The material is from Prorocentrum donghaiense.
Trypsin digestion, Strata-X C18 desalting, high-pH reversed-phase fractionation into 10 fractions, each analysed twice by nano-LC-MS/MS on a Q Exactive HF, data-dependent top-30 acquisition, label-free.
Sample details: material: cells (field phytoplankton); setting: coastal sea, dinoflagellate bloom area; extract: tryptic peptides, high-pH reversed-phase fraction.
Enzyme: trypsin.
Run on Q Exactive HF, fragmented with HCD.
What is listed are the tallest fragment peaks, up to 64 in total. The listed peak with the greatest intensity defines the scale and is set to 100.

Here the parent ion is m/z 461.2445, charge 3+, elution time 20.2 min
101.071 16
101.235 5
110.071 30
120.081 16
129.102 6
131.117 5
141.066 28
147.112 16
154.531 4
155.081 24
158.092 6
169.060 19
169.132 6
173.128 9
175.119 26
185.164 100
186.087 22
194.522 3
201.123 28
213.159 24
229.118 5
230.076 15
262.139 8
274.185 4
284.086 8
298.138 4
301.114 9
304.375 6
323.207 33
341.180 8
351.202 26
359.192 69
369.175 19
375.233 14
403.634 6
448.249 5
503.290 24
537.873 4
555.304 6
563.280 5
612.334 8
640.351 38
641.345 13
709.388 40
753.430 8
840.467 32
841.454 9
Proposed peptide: ANDLQSLHQTVR
ID confidence: 0.99
Alternative assignments: n/a
Calculated mass: 1380.7110 Da
Mass error: +0.5 ppm
Matched intensity: 31%
Backbone bonds with an ion: 9 of 11
From protein: Uncharacterized protein (PCOR1329_LOCUS57460, A0ABN9VI74)
Residues: 88-99
Measured neutral mass: 1380.712 Da
Residues the ladder does not order: A1-N2, L4-Q5
Fragment matches:
101.071 16 Imm-Q
101.235 5 ?
110.071 30 Imm-H
120.081 16 ?
129.102 6 ?
131.117 5 ?
141.066 28 ?
147.112 16 ?
154.531 4 ?
155.081 24 ?
158.092 6 a2
169.060 19 b2-NH3
169.132 6 ?
173.128 9 ?
175.119 26 y1
185.164 100 ?
186.087 22 b2
194.522 3 ?
201.123 28 ?
213.159 24 ?
229.118 5 ?
230.076 15 ?
262.139 8 ?
274.185 4 y2
284.086 8 b3-NH3
298.138 4 ?
301.114 9 b3
304.375 6 ?
323.207 33 ?
341.180 8 ?
351.202 26 ?
359.192 69 ?
369.175 19 ?
375.233 14 y3
403.634 6 ?
448.249 5 ?
503.290 24 y4
537.873 4 ?
555.304 6 ?
563.280 5 ?
612.334 8 ?
640.351 38 y5
641.345 13 ?
709.388 40 ?
753.430 8 y6
840.467 32 y7
841.454 9 ?